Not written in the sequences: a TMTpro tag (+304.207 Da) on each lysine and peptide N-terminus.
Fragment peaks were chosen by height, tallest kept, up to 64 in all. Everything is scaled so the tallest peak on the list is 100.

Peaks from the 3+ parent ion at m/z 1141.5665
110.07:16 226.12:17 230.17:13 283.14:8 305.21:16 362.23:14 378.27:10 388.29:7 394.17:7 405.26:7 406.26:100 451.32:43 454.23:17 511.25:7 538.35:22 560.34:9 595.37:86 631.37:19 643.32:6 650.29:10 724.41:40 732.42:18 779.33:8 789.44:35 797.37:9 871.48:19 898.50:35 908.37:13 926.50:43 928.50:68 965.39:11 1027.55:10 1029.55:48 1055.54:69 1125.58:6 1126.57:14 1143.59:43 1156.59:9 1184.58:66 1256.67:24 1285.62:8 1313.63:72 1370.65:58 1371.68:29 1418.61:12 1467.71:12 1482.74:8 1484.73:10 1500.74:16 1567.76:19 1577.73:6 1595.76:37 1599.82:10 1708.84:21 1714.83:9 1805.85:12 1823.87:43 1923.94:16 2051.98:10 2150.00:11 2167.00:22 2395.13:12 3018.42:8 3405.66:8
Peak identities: 406.26 -> b(1) | 595.37 -> y(3) | 1313.63 -> b(10) | 1055.54 -> b(8) | 928.50 -> y(6) | 1184.58 -> b(9) | 1370.65 -> b(11) | 1029.55 -> y(7) | 1143.59 -> y(8) | 926.50 -> b(7) | 1823.87 -> b(15) | 451.32 -> y(1) | 724.41 -> y(4) | 1595.76 -> b(13) | 898.50 -> a(7) | 789.44 -> b(6) | 1256.67 -> y(9) | 538.35 -> y(2) | 2167.00 -> b(18) | 1708.84 -> b(14) | 631.37 -> b(4) | 1567.76 -> a(13) | 871.48 -> y(5) | 732.42 -> b(5) | 226.12 -> int(PQ) | 454.23 -> int(PQLD) | 1500.74 -> y(11) | 110.07 -> H immonium | 305.21 -> cleaved tag | 1126.57 -> y(8)-NH3 | 1805.85 -> b(15)-H2O | 1467.71 -> b(12) | 378.27 -> a(1) | 2051.98 -> b(17) | 1599.82 -> y(12) | 1027.55 -> a(8) | 1714.83 -> y(13) | 560.34 -> b(3) | 1156.59 -> a(9) | 1482.74 -> y(11)-H2O | 283.14 -> int(GPQ) | 1125.58 -> y(8)-H2O
Putative IDs:
1. TPGATGHEEEGPQLDVEDLNTGFEGSK: 99%
Modified residues: only the fixed ones | Elemental formula: C134[13C]14H230N34[15N]4O54 | Bond coverage: 25 of 26 | Species: Mus musculus | Observed mass: 3421.678 Da | Stretches of unproven order: P2-G3

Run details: Species of origin: Mus musculus. Sample details: strain: C57BL/6J; genotype: wild type; mixed in run: ages 6, 15, 24 and 30 months. Protein digestion was performed with trypsin. Instrument for these spectra: Orbitrap Fusion Lumos.